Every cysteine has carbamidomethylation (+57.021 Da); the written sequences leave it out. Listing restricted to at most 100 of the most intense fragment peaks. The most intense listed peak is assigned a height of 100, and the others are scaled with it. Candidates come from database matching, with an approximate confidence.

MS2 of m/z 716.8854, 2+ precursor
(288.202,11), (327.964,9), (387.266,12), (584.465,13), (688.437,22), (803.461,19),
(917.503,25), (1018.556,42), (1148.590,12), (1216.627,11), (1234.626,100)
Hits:
1. VVSETNDTK[Lactyl]VLR: 0.75
Measured neutral mass: 1431.756 Da
Assigned peaks: 288.20: y2, 387.27: y3, 688.44: y5, 803.46: y6, 917.50: y7, 1018.56: y8, 1234.63: y10

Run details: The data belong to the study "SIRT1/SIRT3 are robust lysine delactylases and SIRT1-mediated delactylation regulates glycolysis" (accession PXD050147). Source species: Homo sapiens. The sample: strain: HepG2; material: cells; health: hepatoblastoma; genotype: SIRT1 knockout; extract: lysine lactylation peptide enrichment (pan anti-Kla). The protease here was trypsin. Instrument: Q Exactive HF (fragmentation by HCD).